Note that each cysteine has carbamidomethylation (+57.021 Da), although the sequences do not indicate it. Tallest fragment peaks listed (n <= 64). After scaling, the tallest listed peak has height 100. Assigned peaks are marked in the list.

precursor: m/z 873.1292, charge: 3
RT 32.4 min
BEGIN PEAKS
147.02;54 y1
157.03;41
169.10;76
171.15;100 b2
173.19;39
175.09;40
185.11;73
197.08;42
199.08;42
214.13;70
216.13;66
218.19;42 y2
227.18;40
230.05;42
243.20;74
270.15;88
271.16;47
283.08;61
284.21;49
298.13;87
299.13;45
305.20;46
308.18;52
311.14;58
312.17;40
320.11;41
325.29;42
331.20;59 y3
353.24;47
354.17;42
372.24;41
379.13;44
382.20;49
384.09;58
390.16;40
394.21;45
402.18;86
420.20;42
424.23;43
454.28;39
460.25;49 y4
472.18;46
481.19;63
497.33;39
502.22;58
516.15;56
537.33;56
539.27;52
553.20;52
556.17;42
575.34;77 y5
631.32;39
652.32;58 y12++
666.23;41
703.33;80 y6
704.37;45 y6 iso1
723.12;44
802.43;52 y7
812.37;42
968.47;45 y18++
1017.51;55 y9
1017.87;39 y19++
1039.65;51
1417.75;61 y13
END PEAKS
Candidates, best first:
- GLLEGNVGIVFTN[Deamidated]GDLSQVKDEIAK (85%)
- GLLEGNVGIVFTNGDLSQ[Deamidated]VKDEIAK (10%)
Monoisotopic mass: 2616.3647 Da; Mass error: +0.4 ppm; Bond coverage: 13 of 24; Protein: 60S acidic ribosomal protein P0 (CHLRE_12g520500v5, A8J5Z0); Protein positions: 88-112

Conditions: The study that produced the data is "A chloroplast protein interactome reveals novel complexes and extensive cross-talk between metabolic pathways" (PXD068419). Sample species: Chlamydomonas reinhardtii. Sample details: material: cells; genotype: expressing Venus-3xFLAG-tagged chloroplast protein; treatment: anti-FLAG affinity purification; medium: TP medium, air bubbling, 150 umol photons m-2 s-1 light; extract: FLAG pull-down eluate, in-gel tryptic digest. Proteolysis: trypsin. Acquisition instrument: Orbitrap Fusion Lumos. MS2 resolution: low (0.5 m/z tolerance).